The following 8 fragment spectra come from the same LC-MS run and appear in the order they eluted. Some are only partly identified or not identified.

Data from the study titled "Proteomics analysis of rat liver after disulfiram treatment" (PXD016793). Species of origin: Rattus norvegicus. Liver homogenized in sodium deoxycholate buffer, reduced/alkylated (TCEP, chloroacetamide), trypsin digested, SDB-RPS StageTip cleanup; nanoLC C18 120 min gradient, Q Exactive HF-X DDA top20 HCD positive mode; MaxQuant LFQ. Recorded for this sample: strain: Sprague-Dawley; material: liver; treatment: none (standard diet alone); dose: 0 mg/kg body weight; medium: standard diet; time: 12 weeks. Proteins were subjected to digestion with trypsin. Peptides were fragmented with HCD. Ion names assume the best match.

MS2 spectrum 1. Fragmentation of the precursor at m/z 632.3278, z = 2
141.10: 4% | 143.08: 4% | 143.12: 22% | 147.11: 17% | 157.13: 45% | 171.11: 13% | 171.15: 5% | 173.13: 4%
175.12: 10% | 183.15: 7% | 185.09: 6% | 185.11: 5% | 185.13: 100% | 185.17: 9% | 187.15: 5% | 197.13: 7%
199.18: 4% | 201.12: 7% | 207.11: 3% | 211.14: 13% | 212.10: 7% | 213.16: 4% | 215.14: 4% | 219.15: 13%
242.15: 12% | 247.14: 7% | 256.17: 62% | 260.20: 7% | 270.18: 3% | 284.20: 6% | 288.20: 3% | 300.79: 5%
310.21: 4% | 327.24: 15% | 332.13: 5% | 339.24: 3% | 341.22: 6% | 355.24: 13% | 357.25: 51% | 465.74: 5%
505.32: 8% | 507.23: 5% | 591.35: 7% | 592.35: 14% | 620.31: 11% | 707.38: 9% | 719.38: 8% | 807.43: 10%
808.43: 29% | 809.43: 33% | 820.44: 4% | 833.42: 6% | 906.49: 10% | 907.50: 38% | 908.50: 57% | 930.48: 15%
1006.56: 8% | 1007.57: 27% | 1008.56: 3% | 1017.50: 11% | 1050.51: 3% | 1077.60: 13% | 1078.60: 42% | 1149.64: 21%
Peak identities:
175.12  y1 +R
507.23  y3 +NW(+31.99)
620.31  y4 +L
719.38  y5 +V
833.42  y6 +N
930.48  y7 +P
465.74  y7++
1017.50  y8 +S
247.14  b2 +VF
219.15  a2
Potential peptides:
1. VFSPNVLNW(+31.99)R (0.40)
Neutral mass: 1262.641 Da

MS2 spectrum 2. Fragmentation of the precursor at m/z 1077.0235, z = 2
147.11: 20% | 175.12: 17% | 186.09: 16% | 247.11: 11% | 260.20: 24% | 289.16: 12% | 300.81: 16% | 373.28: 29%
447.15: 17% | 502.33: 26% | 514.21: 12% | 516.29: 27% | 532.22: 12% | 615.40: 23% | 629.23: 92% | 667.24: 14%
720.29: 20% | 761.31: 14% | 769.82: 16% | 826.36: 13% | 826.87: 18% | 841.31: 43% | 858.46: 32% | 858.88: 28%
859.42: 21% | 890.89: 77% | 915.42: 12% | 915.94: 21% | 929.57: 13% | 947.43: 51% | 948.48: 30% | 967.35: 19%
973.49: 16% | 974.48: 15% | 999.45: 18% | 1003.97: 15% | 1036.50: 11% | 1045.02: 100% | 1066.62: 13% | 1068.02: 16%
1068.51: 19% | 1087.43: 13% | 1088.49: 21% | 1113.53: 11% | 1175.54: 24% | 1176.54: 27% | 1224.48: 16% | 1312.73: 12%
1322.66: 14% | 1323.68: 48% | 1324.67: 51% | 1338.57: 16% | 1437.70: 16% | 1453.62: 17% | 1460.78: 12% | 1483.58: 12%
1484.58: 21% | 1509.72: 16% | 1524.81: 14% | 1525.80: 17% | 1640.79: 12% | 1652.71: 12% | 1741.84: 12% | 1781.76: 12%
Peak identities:
147.11  y1 +K
260.20  y2 +I
373.28  y3 +L
502.33  y4 +E
615.40  y5 +L
929.57  y8 +NTV
1066.62  y9 +H
1312.73  y11 +M(+15.99)V
1524.81  y13 +PD
514.21  b4
629.23  b5 +D
841.31  b7 +PD
1087.43  b9 +M(+15.99)V
1224.48  b10 +H
720.29  b12++ +NT
769.82  b13++ +V
826.36  b14++ +L
890.89  b15++ +E
947.43  b16++ +L
1003.97  b17++ +I
761.31  b13-NH3++
1045.02  precursor-CH4SO++
1068.02  precursor-H2O++
1068.51  precursor-NH3++
826.87  b14++ isotope
Potential peptides:
1. C(+39.99)DVRDPDM(+15.99)VHNTVLELIK (0.70)
Neutral mass: 2152.032 Da

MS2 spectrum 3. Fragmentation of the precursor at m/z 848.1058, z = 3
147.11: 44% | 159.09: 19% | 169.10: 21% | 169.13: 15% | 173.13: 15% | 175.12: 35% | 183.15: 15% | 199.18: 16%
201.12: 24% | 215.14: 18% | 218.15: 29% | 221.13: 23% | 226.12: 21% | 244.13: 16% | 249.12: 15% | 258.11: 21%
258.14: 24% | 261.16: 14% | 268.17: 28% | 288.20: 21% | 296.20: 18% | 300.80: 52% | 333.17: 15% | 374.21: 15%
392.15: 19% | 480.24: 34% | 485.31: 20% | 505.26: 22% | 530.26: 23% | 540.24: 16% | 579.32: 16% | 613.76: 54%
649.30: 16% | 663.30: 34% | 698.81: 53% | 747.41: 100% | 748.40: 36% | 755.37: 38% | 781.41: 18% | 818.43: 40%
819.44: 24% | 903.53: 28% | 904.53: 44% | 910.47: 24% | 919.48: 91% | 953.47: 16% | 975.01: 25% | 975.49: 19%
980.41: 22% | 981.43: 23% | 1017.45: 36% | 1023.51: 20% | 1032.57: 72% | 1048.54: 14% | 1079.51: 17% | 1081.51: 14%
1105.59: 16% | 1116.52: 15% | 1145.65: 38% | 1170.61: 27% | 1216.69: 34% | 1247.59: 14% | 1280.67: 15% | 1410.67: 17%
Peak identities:
147.11  y1 +K
218.15  y2 +A
333.17  y3 +D
480.24  y4 +F
579.32  y5 +V
747.41  y7 +PA
374.21  y7++
818.43  y8 +A
919.48  y9 +T
1032.57  y10 +I
1145.65  y11 +L
1216.69  y12 +A
980.41  b9
1079.51  b10 +V
540.24  b10++
613.76  b11++ +M(+15.99)
663.30  b12++ +V
698.81  b13++ +A
755.37  b14++ +L
201.12  y2-NH3
258.14  a3
169.10  internal-AP
215.14  internal-IT
268.17  internal-PAV
530.26  internal-PAVFD
Potential peptides:
1. GDLSGHFEHVM(+15.99)VALITAPAVFDAK as its M+1 isotope (0.90)
Elemental formula: C115H177N29O34S | Explained intensity: 52% | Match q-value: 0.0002 | Protein match: Annexin A3 (Anxa3, P14669) | Neutral mass: 2541.296 Da (M+1 peak)

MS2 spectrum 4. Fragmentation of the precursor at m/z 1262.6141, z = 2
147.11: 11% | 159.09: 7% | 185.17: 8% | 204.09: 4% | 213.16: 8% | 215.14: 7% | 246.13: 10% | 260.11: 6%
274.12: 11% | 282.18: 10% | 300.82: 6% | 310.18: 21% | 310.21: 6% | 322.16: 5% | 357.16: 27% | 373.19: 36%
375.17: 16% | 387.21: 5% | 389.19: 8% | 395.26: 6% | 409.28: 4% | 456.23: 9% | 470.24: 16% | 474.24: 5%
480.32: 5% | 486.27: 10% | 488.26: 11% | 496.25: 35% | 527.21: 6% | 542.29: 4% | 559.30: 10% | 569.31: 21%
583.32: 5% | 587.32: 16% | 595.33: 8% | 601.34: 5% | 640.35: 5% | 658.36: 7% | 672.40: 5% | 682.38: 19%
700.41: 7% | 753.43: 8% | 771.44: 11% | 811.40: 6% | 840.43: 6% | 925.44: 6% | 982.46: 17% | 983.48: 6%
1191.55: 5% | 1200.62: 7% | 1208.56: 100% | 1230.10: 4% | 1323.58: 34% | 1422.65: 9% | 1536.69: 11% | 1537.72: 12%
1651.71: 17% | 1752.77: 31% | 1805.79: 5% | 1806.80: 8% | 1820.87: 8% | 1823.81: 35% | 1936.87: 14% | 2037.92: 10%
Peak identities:
147.11  y1 +K
310.18  y2 +Y
496.25  y3 +W
595.33  y4 +V
811.40  y6 +ES
925.44  y7 +N
982.46  y8 +G
1208.56  y10 +PE
1323.58  y11 +D
1422.65  y12 +V
1536.69  y13 +N
1651.71  y14 +D
1752.77  y15 +T
1823.81  y16 +A
1936.87  y17 +L
2037.92  y18 +T
213.16  b2 +LV
373.19  b3 +C(+57.02)
486.27  b4 +L
587.32  b5 +T
700.41  b6 +L
771.44  b7 +A
1200.62  b11
1191.55  y10-NH3
1805.79  y16-H2O
1806.80  y16-NH3
569.31  b5-H2O
753.43  b7-H2O
185.17  a2
215.14  internal-LT
246.13  internal-C(+57.02)L-CO
260.11  internal-VC(+57.02)
274.12  internal-C(+57.02)L
357.16  internal-C(+57.02)LT-H2O
375.17  internal-C(+57.02)LT
488.26  internal-C(+57.02)LTL
527.21  internal-PEGNE
159.09  Imm-W
Potential peptides:
1. LVC(+57.02)LTLATDNVDPEGNESVWYK as its M+1 isotope (0.99)
Elemental formula: C111H171N27O38S | Explained intensity: 77% | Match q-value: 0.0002 | Protein match: Dimethylglycine dehydrogenase, mitochondrial (Dmgdh, A0A0G2K9Y2) | Neutral mass: 2523.214 Da (M+1 peak)

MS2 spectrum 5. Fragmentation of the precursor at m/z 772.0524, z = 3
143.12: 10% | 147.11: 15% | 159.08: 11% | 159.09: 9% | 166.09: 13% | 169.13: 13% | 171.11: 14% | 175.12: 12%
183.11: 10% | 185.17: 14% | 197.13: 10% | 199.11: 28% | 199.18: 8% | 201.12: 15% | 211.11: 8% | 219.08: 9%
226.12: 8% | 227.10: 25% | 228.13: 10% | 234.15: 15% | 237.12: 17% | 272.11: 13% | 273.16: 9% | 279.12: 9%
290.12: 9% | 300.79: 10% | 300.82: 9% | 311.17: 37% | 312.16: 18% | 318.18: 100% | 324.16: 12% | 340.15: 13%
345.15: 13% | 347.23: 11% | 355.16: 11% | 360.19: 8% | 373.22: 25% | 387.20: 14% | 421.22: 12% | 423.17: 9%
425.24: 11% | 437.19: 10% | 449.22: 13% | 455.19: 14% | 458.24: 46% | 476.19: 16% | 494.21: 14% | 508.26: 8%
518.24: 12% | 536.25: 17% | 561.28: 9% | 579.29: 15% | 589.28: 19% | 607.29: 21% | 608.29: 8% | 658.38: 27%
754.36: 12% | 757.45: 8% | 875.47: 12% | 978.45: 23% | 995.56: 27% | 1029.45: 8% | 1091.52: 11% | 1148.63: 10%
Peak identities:
147.11  y1 +K
234.15  y2 +S
347.23  y3 +L
658.38  y6 +PVD
757.45  y7 +V
1148.63  y10 +YLD
227.10  b2 +PE
355.16  b3 +Q
199.11  a2
Potential peptides:
1. PEQNANFLDHYLDVPVDLSK (0.90)
Elemental formula: C104H156N26O34 | Explained intensity: 15% | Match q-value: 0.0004 | Protein match: Lon protease homolog, mitochondrial (Lonp1, Q924S5) | Neutral mass: 2313.135 Da

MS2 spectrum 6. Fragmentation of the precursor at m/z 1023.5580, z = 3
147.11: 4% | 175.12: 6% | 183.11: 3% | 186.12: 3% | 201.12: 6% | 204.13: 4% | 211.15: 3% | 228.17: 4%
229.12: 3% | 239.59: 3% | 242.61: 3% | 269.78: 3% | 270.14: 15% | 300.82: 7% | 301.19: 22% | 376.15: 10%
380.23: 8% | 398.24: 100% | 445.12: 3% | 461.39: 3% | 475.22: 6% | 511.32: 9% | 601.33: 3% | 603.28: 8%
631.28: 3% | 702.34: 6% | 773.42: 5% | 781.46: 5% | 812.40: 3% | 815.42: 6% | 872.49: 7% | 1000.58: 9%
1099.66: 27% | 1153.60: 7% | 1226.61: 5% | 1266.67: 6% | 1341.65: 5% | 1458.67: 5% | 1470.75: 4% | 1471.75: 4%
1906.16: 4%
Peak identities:
147.11  y1 +K
204.13  y2 +G
301.19  y3 +P
398.24  y4 +P
511.32  y5 +L
1266.67  y12
228.17  b2 +VK
1000.58  b10
1099.66  b11 +V
186.12  y2-H2O
380.23  y4-H2O
211.15  b2-NH3
183.11  b4-NH3++
201.12  internal-ID-CO
229.12  internal-ID
376.15  internal-PYD
475.22  internal-VPYD
603.28  internal-PYDVQ
702.34  internal-PYDVQV
Potential peptides:
1. VKPGYLGTAIVPYDVQVIDEQGNVLPPGK as its M+2 isotope (0.90)
Elemental formula: C141H224N34O42 | Explained intensity: 69% | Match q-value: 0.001 | Neutral mass: 3067.652 Da (M+2 peak)

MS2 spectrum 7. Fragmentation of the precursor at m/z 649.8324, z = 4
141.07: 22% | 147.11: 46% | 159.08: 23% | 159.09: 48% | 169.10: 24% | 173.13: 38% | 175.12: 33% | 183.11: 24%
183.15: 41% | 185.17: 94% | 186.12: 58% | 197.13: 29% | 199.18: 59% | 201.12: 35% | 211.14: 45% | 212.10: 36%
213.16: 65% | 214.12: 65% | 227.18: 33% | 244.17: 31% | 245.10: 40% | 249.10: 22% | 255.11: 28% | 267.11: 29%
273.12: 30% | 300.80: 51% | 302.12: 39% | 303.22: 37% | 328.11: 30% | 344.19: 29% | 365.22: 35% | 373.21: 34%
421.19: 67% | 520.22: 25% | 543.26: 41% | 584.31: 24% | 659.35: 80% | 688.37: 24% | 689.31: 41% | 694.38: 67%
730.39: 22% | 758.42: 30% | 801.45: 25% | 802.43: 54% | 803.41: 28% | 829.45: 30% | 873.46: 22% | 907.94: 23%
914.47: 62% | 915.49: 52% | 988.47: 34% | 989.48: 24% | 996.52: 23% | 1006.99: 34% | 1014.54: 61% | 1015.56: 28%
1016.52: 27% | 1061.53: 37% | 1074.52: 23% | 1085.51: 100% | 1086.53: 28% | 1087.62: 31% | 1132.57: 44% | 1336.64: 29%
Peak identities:
147.11  y1 +K
303.22  y2 +R
694.38  y5 +YLD
914.47  y7 +GY
1061.53  y8 +F
1132.57  y9 +A
267.11  b2 +EH
689.31  b5 +WVH
915.49  b7 +IL
1014.54  b8 +V
249.10  b2-H2O
996.52  b8-H2O
302.12  internal-PM(+15.99)G
520.22  internal-PM(+15.99)GFA
159.09  Imm-W
Potential peptides:
1. EHWVHILVPM(+15.99)GFAFGYYLDRK as its M+2 isotope (0.95)
Elemental formula: C125H176N30O29S | Explained intensity: 25% | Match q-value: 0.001 | Protein match: NADH dehydrogenase [ubiquinone] 1 beta subcomplex subunit 1 (Ndufb1, P0DN35) | Neutral mass: 2595.300 Da (M+2 peak)

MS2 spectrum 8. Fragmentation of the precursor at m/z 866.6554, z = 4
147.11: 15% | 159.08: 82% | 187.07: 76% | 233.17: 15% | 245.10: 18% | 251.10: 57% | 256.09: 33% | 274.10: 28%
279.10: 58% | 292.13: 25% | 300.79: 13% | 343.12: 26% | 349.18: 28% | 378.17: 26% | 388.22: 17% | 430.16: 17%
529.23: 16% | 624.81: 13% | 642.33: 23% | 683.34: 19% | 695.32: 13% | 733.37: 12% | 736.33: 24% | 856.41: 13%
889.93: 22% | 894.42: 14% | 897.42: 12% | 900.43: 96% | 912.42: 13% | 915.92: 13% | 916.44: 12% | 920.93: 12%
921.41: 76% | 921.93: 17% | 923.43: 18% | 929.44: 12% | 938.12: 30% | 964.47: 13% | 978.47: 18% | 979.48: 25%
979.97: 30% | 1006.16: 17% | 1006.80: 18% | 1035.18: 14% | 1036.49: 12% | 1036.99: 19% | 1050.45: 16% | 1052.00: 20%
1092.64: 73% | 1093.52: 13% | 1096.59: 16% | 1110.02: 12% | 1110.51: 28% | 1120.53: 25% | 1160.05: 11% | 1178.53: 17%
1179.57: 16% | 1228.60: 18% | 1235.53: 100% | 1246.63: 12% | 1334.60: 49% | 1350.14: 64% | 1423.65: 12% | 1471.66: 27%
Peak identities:
349.18  y3 +SSR
695.32  y5 +QW(+31.99)
921.41  y7 +PE
1050.45  y8 +E
1235.53  y10 +GQ
1334.60  y11 +V
1471.66  y12 +H
736.33  y12++
978.47  y17++
1052.00  y18++ +F
1120.53  y19++ +H
1350.14  y23++
900.43  y23+++
938.12  y24+++ +L
1006.16  y26+++ +GF
1035.18  y27+++ +S
187.07  b2 +DA
274.10  b3 +S
256.09  b3-H2O
343.12  b4-H2O
430.16  b5-H2O
159.08  a2
292.13  internal-SGF
Potential peptides:
1. DASSSGFLPSFQHFATQAIHVGQEPEQW(+31.99)SSR (0.85)
Elemental formula: C152H219N43O51 | Explained intensity: 53% | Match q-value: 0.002 | Protein match: Cystathionine gamma-lyase (Cth, A0A0G2K3C5) | Neutral mass: 3462.592 Da